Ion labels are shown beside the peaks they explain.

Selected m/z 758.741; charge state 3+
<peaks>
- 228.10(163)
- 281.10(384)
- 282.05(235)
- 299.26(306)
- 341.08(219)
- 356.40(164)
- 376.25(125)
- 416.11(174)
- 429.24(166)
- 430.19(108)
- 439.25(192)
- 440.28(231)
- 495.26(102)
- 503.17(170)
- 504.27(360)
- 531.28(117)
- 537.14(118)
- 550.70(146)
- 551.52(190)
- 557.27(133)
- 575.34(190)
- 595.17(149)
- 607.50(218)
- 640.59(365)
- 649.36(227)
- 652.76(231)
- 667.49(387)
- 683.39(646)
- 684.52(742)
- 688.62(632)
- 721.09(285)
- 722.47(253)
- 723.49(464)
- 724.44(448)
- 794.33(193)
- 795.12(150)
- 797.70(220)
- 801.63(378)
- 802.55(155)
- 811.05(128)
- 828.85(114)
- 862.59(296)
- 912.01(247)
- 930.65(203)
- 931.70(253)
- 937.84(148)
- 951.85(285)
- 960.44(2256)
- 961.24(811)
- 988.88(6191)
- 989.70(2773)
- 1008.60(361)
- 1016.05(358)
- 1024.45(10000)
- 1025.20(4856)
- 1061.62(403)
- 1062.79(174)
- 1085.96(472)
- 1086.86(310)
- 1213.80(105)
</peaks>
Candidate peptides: unidentified
Observed mass: 2273.201 Da

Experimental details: The analysed material came from Homo sapiens. Sample conditions: strain: MDA-MB-231; material: cells; extract: avidin pulldown of biotinylated proteins. The digest was prepared with trypsin. These spectra were measured on LTQ Orbitrap Velos. Fragments were measured at unit resolution, so match them within 0.5 m/z.